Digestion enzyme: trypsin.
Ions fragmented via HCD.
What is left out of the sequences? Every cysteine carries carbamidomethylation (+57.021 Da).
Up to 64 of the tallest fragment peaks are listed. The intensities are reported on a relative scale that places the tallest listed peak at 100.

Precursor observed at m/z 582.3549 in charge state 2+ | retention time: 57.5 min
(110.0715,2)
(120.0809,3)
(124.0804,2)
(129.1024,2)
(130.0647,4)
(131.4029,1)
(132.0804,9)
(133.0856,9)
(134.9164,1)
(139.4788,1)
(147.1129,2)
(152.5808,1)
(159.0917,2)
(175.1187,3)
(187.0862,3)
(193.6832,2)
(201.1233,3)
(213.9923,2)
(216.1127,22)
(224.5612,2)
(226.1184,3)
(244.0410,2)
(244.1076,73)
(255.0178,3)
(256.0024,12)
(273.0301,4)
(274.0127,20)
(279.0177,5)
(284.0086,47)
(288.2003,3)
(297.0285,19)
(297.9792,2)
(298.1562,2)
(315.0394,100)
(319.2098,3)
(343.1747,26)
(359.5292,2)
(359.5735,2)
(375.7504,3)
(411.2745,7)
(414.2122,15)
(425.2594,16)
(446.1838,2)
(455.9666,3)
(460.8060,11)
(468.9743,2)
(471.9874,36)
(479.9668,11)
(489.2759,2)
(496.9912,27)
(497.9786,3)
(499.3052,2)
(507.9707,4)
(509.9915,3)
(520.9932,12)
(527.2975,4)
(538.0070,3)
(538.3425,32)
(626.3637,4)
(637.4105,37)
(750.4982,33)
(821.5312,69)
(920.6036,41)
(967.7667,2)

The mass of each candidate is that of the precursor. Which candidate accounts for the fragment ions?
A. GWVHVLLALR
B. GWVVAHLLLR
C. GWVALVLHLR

Answer: C
Per candidate, the matched b and y ions number 8 for A, 8 for B and 17 for C.

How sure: 99%
Labelled peaks:
y1 175.12
y2 288.20
y3 425.26
y4 538.34
y5 637.41
y5^2+ 319.21
y6 750.50
y6^2+ 375.75
y7 821.53
y7^2+ 411.27
y8 920.60
y8^2+ 460.81
b2 244.11
b3 343.17
b4 414.21
b5 527.30
b6 626.36
a2 216.11
imm. H 110.07
imm. W 159.09